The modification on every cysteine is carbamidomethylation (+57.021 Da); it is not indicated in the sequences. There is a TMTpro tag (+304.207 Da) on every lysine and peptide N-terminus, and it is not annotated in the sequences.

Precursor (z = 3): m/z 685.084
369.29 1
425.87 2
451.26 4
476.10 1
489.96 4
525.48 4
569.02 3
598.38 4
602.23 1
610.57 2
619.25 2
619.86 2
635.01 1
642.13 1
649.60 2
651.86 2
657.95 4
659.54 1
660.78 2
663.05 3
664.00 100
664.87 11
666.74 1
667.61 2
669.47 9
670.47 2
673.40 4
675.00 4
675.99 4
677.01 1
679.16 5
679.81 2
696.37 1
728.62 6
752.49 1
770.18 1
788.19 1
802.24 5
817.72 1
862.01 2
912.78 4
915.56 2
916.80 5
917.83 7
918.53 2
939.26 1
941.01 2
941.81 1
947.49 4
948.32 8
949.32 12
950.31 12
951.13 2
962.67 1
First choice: KIQASTM(ox)AFK
Probability: 0.99
Modified residues: oxidation on M7
Formula: C74[13C]21H160N16[15N]6O24S
Monoisotopic mass: 2052.2223 Da
Intensity explained: 16%
Bond coverage: 7 of 9
Source protein: Transgelin-2 (TAGLN2, P37802)
Residues: 79-88
Protein's organism: Homo sapiens
Precursor neutral mass: 2052.230 Da
Residues the ladder does not order: K1-I2, T6-M7
Fragment matches:
369.29 1 none
425.87 2 b2^2
451.26 4 y1
476.10 1 none
489.96 4 b3^2
525.48 4 b4^2
569.02 3 b5^2
598.38 4 y2
602.23 1 none
610.57 2 none
619.25 2 none
619.86 2 none
635.01 1 none
642.13 1 none
649.60 2 none
651.86 2 none
657.95 4 none
659.54 1 none
660.78 2 none
663.05 3 none
664.00 100 none
664.87 11 none
666.74 1 none
667.61 2 none
669.47 9 y3
670.47 2 y3+i
673.40 4 none
675.00 4 none
675.99 4 none
677.01 1 none
679.16 5 none
679.81 2 none
696.37 1 none
728.62 6 b8^2
752.49 1 none
770.18 1 none
788.19 1 none
802.24 5 b9^2
817.72 1 none
862.01 2 none
912.78 4 none
915.56 2 none
916.80 5 none
917.83 7 none
918.53 2 none
939.26 1 none
941.01 2 none
941.81 1 none
947.49 4 none
948.32 8 none
949.32 12 none
950.31 12 none
951.13 2 none
962.67 1 none

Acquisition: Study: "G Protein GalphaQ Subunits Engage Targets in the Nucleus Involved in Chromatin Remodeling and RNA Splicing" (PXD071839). The material is from Homo sapiens. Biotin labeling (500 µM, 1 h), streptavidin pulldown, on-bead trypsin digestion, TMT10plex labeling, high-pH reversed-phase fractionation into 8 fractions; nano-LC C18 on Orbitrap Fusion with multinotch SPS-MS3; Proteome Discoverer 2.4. Sample conditions: strain: HEK293A; material: cells; extract: streptavidin pulldown of biotinylated proteins; multiplexed conditions: Galphaq(Q209L)-TurboID, Galphaq(wild type)-TurboID, TurboID-CaaX control. Enzyme used for proteolysis: trypsin. Instrument = Orbitrap Fusion; fragmentation = CID. Fragment m/z values are accurate only to about 0.5.